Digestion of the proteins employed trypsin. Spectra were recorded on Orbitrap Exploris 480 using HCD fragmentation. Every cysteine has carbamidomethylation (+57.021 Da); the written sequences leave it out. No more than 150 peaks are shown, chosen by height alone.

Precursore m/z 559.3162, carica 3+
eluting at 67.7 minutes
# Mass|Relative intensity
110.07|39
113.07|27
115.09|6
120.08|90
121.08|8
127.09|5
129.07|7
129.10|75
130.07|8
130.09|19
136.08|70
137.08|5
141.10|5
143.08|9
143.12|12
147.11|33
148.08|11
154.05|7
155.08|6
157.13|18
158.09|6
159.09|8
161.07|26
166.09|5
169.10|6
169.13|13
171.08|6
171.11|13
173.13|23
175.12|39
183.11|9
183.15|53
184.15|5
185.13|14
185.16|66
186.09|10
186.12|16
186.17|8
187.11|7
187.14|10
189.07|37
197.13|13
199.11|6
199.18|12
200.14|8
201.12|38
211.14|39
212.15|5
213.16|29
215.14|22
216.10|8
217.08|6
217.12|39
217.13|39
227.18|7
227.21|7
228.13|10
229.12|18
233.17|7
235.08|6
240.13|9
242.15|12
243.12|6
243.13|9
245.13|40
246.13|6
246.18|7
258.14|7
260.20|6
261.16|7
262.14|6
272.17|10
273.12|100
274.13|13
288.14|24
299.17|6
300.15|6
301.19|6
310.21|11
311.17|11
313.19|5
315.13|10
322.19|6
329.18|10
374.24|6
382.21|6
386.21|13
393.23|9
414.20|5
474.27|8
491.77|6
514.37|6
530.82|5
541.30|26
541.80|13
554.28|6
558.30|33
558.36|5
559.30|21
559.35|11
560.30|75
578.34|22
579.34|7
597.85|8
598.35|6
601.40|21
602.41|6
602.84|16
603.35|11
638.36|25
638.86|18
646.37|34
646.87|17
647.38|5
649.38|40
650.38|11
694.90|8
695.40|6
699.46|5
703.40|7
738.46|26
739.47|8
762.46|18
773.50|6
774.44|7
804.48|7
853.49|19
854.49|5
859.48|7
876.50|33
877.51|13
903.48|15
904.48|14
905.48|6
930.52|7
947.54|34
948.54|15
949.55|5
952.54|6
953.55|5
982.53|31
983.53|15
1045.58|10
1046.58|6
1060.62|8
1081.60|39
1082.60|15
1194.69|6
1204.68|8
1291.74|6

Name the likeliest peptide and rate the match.
1. GMVIAGSLANLAGKAFR | 99%

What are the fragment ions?
y1	175.12
y2	322.19
y3	393.23
y5	578.34
y6	649.38
y7	762.46
y8	876.50
y9	947.54
y9++	474.27
y10	1060.62
y10++	530.82
y12	1204.68
y12++	602.84
y13++	638.36
y14++	694.90
b2	189.07
b3	288.14
y1-NH3	158.09
y8-NH3	859.48
y9-NH3	930.52
a2	161.07
internal-AGS	216.10
internal-GSL-H2O	240.13
internal-IAG	242.15
internal-GSL	258.14
internal-LAN	299.17
internal-IAGS	329.18
internal-SLAN	386.21
imm(F)	120.08
imm(F) 13C	121.08
y5 13C	579.34
y12++ 13C	603.35
y13++ 13C	638.86
y6 13C	650.38
y14++ 13C	695.40
y8 13C	877.51
y9 13C	948.54
y9 13C2	949.55

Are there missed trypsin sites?
1 left uncut: after K14.

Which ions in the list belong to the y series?
y1, y2, y3, y5, y6, y7, y8, y9, y10, y12, y13 and y14.

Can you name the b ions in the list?
b2 and b3.

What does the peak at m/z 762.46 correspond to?
m/z 762.46 is y7: the last 7 residues (LAGKAFR), charge 1+.